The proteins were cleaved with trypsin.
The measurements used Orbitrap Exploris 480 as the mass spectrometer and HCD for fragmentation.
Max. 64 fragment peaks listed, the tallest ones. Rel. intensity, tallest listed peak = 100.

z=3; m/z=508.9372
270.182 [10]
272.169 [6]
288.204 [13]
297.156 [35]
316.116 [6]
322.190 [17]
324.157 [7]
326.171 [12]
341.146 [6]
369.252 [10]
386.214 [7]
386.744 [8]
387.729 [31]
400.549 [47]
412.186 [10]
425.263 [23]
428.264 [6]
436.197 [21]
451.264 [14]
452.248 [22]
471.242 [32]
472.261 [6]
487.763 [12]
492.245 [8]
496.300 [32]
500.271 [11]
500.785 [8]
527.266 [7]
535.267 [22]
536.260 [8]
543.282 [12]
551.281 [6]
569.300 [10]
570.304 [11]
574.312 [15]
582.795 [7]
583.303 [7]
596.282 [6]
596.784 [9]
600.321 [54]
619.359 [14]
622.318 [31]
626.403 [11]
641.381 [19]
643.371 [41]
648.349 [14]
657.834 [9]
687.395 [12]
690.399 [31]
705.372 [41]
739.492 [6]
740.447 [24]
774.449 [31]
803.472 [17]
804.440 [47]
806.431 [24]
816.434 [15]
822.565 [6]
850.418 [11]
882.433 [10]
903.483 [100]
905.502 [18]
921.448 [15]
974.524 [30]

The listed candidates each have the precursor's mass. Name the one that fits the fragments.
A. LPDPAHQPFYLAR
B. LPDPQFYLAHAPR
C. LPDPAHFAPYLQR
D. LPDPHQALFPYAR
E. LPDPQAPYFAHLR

Option: E; peptide: LPDPQAPYFAHLR.

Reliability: 99%
Peak labels: [(288.204, "y2"), (297.156, "PQA internal"), (322.190, "y5^2+"), (326.171, "b3"), (341.146, "DPQ internal"), (400.549, "y10^3+"), (412.186, "DPQA internal"), (425.263, "y3"), (452.248, "y7^2+"), (471.242, "y12^3+"), (487.763, "y8^2+"), (496.300, "y4"), (543.282, "y9-17^2+"), (551.281, "b5"), (600.321, "y10^2+"), (622.318, "b6"), (643.371, "y5"), (657.834, "y11^2+"), (806.431, "y6"), (882.433, "b8"), (903.483, "y7"), (974.524, "y8")]